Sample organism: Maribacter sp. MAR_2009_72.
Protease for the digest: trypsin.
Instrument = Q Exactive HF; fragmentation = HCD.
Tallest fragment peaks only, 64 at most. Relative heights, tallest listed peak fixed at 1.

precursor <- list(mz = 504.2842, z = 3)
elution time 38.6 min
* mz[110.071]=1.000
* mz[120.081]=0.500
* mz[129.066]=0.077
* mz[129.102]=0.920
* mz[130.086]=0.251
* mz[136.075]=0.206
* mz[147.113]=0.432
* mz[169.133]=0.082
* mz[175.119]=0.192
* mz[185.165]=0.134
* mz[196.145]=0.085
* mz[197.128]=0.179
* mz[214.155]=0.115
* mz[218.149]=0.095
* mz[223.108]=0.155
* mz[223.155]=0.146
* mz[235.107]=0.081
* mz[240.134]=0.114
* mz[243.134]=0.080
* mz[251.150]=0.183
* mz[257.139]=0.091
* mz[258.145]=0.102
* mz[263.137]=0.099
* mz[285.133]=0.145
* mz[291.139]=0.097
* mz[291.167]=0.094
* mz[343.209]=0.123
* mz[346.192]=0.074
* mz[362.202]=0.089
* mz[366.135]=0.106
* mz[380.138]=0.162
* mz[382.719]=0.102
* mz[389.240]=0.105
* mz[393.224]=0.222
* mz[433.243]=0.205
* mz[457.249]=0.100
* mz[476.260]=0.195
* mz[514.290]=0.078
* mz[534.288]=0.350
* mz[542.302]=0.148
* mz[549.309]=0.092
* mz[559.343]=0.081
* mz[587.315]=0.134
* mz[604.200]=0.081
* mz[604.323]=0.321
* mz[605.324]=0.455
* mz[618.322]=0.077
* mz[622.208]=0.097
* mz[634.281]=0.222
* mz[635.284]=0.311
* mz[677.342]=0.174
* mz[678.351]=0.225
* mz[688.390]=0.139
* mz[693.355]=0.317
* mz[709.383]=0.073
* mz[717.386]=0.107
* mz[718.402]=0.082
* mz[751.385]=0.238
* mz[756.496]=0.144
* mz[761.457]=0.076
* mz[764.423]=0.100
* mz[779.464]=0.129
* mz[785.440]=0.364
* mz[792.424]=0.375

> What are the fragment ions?
129.102: y1-H2O, 147.113: y1, 785.440: y7, 130.086: y1-NH3, 393.224: y7^2+, 688.390: y6, 214.155: a2, 389.240: y3, 258.145: y2-H2O, 559.343: y5, 514.290: y9^2+, 709.383: b6-NH3

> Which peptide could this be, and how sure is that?
QLLEKNPEGILEK
Confidence: 90%
Lower-ranked matches: none
Further peaks fit a co-eluting peptide: DFKENPVESVAGSK, 3+, precursor 502.92. Ions: 291.167: y3, 362.202: y4, 634.281: b5, 677.342: y7